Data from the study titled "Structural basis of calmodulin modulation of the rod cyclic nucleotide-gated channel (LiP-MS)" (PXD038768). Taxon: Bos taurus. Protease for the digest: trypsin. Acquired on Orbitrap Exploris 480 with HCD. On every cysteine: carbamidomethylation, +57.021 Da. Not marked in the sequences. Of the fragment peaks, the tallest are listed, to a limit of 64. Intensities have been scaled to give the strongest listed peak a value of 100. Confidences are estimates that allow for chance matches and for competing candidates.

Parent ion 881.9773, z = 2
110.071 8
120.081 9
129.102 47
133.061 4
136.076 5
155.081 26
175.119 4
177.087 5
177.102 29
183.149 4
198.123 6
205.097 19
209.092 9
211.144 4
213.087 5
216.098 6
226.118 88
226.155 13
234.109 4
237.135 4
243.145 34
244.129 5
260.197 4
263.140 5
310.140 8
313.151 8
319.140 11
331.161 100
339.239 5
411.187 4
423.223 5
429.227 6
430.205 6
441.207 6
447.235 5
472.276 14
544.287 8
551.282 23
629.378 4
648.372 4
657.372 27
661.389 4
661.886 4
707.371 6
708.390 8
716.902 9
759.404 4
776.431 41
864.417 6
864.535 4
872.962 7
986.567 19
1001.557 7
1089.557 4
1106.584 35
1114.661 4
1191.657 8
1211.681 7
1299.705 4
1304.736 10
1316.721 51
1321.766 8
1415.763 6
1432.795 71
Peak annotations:
120.081,immonium F
155.081,internal-PG
177.087,y2
177.102,a2
183.149,internal-PI-CO
198.123,internal-QP-CO
205.097,b2
211.144,internal-PI
213.087,internal-PD
216.098,y3-H2O
226.118,internal-QP
226.155,internal-KP
234.109,y3
243.145,internal-NK
310.140,internal-PPD
313.151,y4-H2O
319.140,b3
331.161,y4
339.239,internal-KPI
423.223,internal-PPDL
429.227,b4-H2O
430.205,b4-NH3
441.207,y5-H2O
447.235,b4
544.287,b5
551.282,internal-PPDLQ
629.378,a6
648.372,internal-PKPPDL
657.372,b6
708.390,b13-NH3^2
716.902,b13^2
864.417,y9-NH3
1089.557,y11-NH3
1106.584,y11
1191.657,b11
1299.705,y13-NH3
1304.736,b12
1316.721,y13
1415.763,b13-NH3
1432.795,b13
First choice: GFNKPIPKPPDLQPGAS [high]
Elemental formula: C81H127N21O23; Mass error: -0.7 ppm; Bonds covered: 10 of 16; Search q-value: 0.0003; Protein: Retinal guanylyl cyclase 1 (GUCY2D, P55203); Position in protein: 1066-1082; Taxon: Bos taurus; Residues the ladder does not order: G1-F2, P7-D11, A16-S17